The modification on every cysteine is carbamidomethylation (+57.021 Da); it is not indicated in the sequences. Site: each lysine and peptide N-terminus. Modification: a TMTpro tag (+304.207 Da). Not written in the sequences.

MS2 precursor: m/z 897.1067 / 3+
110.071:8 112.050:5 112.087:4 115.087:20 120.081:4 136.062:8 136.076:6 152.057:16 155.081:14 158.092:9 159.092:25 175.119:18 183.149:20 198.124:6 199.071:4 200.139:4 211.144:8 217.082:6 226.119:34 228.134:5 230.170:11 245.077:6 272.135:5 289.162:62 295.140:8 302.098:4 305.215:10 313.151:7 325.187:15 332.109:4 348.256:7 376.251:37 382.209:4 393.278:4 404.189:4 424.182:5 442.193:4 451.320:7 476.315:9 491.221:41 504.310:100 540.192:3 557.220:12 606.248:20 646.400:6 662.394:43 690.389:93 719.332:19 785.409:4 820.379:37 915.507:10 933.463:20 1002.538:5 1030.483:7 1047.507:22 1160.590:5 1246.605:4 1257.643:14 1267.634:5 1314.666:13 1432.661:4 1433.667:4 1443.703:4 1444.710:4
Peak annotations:
175.12	y1
289.16	y3
404.19	y4
491.22	y5
606.25	y6
719.33	y7
820.38	y8
933.46	y9
1047.51	y10
1160.59	y11
1257.64	y12
1314.67	y13
1443.70	y14
376.25	b1
504.31	b2
690.39	b3
915.51	b5
1002.54	b6
1246.61	b8
1432.66	b10
158.09	y1-17
272.14	y3-17
1030.48	y10-17
348.26	a1
476.32	a2
662.39	a3
155.08	internal GP
183.15	internal PL-28
198.12	internal PQ-28
199.07	internal SE-18
200.14	internal LN-28
211.14	internal PL
217.08	internal SE
226.12	internal PQ
228.13	internal LN
245.08	internal ED
295.14	internal PQS-18
302.10	internal DEG
313.15	internal PQS
325.19	internal PLN
332.11	internal SED
382.21	internal GPLN
442.19	internal PQSE
557.22	internal PQSED
112.09	imm. R-17
159.09	imm. W
305.22	cleaved tag
1433.67	b10 13C
1444.71	y14 13C
Leading candidate: AQWPQSEDEGPLNLTLDSDGGR
Confidence: 0.99
Modifications: only the fixed ones | Calculated mass: 2688.2952 Da | Mass error: +1.1 ppm | Intensity explained: 88% | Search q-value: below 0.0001 | Protein match: Isoform 3 of Protein Wiz (WIZ, O95785-3) | Residues: 201-222 | Order not shown by the fragments: P4-Q5, E7-D8

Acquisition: organism=Homo sapiens. The peptides result from digestion with trypsin. Instrument = Orbitrap Exploris 480; fragmentation = HCD.